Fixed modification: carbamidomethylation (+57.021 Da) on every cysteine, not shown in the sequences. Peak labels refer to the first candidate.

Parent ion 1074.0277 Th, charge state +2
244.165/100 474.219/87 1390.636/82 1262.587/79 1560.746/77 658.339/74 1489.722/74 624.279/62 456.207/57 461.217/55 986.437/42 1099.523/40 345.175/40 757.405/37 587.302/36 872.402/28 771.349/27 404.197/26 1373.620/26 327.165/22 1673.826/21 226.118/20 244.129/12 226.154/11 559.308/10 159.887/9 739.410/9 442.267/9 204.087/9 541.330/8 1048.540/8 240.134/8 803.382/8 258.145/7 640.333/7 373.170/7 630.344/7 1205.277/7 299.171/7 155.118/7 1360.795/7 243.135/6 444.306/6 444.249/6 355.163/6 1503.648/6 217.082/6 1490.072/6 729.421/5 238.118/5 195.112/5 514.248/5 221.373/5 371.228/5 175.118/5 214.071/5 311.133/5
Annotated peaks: 217.08 is b2 | 226.15 is y2-H2O | 240.13 is KE-H2O internal | 243.14 is EL internal | 244.13 is DK internal | 244.17 is y2 | 258.15 is KE internal | 299.17 is AVQ internal | 327.17 is b3-H2O | 345.18 is b3 | 355.16 is DKE-H2O internal | 371.23 is KEL internal | 373.17 is DKE internal | 404.20 is y3 | 442.27 is KELA internal | 456.21 is b4-H2O | 461.22 is y4 | 474.22 is b4 | 559.31 is a5 | 587.30 is b5 | 624.28 is y5 | 630.34 is a6 | 640.33 is b6-H2O | 658.34 is b6 | 757.41 is b7 | 771.35 is y6 | 872.40 is y7 | 986.44 is y8 | 1048.54 is b9 | 1099.52 is y9 | 1262.59 is y10 | 1373.62 is y11-NH3 | 1390.64 is y11 | 1489.72 is y12 | 1560.75 is y13 | 1673.83 is y14
Match: TDKELAVQYLNTFYGCPK
How sure: almost certain
Other contenders: n/a
Modifications: only the fixed ones | Chemical formula: C97H147N23O30S | Mass error: +0.2 ppm | Intensity explained: 89% | Backbone bonds with an ion: 15 of 17 | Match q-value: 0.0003 | Protein match: 72 kDa type IV collagenase (MMP2, P08253) | Organism: Homo sapiens | Order not shown by the fragments: T1-D2, P17-K18

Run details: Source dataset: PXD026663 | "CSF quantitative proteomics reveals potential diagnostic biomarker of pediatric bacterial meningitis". Source organism: Homo sapiens. Conditions of this sample: material: cerebrospinal fluid. Protein digestion was performed with trypsin. Mass spectrometer used: Q Exactive. Fragments with a clear isotope pattern were recalculated as singly charged ions.